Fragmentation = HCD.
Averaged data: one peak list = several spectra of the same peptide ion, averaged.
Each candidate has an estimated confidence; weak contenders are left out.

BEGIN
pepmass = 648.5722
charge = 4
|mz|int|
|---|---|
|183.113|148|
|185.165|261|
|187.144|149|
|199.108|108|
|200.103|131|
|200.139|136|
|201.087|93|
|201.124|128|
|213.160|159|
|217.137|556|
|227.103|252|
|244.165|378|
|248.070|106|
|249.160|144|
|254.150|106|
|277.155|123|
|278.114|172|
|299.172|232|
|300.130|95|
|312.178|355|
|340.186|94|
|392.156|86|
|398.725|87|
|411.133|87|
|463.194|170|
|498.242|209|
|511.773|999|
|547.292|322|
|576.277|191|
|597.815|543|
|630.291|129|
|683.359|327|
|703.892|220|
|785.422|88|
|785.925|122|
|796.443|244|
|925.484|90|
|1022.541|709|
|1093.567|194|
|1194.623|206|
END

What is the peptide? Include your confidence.
1. YNNALAQSC[+57.0215]YLVTAPELGKGEHR (very strong, 99%)

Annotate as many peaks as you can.
312.178  y2
498.242  y4
683.359  y6
796.443  y7
398.725  y7++
925.484  y8
1022.541  y9
511.773  y9++
1093.567  y10
547.292  y10++
1194.623  y11
597.815  y11++
703.892  y13++
785.422  y14++
278.114  b2
392.156  b3
463.194  b4
576.277  b5
630.291  b6-NH3
183.113  VT-H2O internal
185.165  LV-CO internal
199.108  PE-CO internal
200.103  AQ internal
201.124  VT internal
213.160  LV internal
227.103  PE internal
248.070  SC[+57.0215] internal
249.160  YL-CO internal
277.155  YL internal
299.172  NAL internal
300.130  NNA internal
340.186  PEL internal
411.133  SC[+57.0215]Y internal
785.925  y14++ iso1

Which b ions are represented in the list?
b2, b3, b4 and b5.

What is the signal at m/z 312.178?
The peak at m/z 312.178 comes from y2, that is, the last 2 residues (HR), charge 1+.

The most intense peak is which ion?
The signal at m/z 511.773 corresponds to y9++, namely the last 9 residues (PELGKGEHR), charge 2+.